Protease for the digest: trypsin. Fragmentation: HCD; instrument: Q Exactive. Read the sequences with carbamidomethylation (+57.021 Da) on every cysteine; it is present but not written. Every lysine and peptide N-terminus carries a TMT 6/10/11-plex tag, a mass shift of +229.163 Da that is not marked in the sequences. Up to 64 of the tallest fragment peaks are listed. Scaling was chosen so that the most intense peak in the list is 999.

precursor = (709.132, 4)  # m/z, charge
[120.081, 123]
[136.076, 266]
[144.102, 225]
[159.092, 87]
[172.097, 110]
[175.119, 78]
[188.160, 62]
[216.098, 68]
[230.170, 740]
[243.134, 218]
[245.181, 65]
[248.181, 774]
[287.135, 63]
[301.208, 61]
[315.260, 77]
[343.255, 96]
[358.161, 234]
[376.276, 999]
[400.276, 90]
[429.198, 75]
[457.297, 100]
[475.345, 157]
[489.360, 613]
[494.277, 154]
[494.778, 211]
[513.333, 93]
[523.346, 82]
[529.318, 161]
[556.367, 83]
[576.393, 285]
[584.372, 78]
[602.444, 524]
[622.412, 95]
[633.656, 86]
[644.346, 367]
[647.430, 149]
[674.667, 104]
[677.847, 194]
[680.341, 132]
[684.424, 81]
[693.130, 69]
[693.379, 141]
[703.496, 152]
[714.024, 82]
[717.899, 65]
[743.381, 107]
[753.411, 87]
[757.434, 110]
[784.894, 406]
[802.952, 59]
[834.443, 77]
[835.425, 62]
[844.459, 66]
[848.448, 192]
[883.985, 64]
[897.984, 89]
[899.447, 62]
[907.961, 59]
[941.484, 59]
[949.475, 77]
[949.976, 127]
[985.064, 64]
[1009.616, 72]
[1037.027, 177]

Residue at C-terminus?
Lysine (K)

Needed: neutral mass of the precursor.
A neutral mass of 2832.499 Da follows from (m/z − 1.00728) × 4.

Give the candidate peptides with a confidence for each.
- LADDLYRYDVDTQM[Oxidation]WTILK | fairly confident

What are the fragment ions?
imm. Y: 136.076
imm. W: 159.092
cleaved tag: 230.170
y2(2+): 245.181
a1: 315.260
b1: 343.255
y1: 376.276
y2: 489.360
b3: 529.318
y3: 602.444
b4: 644.346
b9(2+): 677.847
parent-64(4+): 693.130
parent-64(4+)+i: 693.379
y4: 703.496
b5: 757.434
b11(2+): 784.894
b12(2+): 835.425
b13(2+): 899.447

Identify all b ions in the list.
b1, b3, b4, b5, b9, b11, b12 and b13.

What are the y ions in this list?
y1, y2, y3 and y4.